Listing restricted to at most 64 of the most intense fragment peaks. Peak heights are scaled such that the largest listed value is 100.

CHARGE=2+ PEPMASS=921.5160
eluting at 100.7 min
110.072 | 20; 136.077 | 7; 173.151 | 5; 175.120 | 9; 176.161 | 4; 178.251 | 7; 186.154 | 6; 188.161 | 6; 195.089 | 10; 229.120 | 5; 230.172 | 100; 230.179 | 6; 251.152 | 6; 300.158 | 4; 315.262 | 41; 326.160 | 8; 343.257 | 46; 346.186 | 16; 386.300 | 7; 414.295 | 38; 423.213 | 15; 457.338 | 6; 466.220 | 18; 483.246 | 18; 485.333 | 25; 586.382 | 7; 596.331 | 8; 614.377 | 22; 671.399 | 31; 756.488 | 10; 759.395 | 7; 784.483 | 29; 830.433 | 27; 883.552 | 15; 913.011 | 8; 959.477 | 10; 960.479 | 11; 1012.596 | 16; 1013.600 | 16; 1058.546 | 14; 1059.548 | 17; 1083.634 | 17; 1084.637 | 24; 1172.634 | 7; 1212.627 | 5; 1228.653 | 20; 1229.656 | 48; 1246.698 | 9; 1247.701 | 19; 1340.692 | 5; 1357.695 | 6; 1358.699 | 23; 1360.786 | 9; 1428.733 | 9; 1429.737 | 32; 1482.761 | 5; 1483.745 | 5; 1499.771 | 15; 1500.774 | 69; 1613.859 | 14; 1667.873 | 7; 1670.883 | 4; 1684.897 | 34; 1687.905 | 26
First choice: [+229.1629]-IAAEGIVEAYIHGGGR (0.99)
Modifications: a TMT 6/10/11-plex tag on the N-terminus | Chemical formula: C79[13C]4H133N22[15N]O24 | Share of listed intensity explained: 63% | Bond coverage: 13 of 15 | From protein: Elongation factor Ts (tsf, B8FRG4) | Species: Desulfitobacterium hafniense | Measured neutral mass: 1841.017 Da
Assigned peaks: 175.12 y1, 346.19 y4, 483.25 y5, 596.33 y6, 759.40 y7, 830.43 y8, 959.48 y9, 1058.55 y10, 1228.65 y12, 1357.70 y13, 1428.73 y14, 1499.77 y15, 343.26 b1, 414.30 b2, 485.33 b3, 614.38 b4, 671.40 b5, 784.48 b6, 883.55 b7, 1012.60 b8, 1083.63 b9, 1246.70 b10, 466.22 y5-NH3, 315.26 a1, 386.30 a2, 457.34 a3, 586.38 a4, 756.49 a6, 195.09 HG internal, 229.12 VE internal, 251.15 IH internal, 300.16 EGI internal, 110.07 immonium H, 136.08 immonium Y, 230.17 intact tag, 960.48 y9 iso1, 1013.60 b8 iso1, 1059.55 y10 iso1

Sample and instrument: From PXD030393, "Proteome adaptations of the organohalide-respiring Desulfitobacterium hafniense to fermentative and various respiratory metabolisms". The sample originates from Desulfitobacterium hafniense DCB-2. Sample conditions: strain: DCB-2; material: cells; extract: OFF-Gel peptide fraction; fraction: 05. The protease here was trypsin. For these measurements the instrument was Orbitrap Fusion Lumos and fragmentation was done by HCD.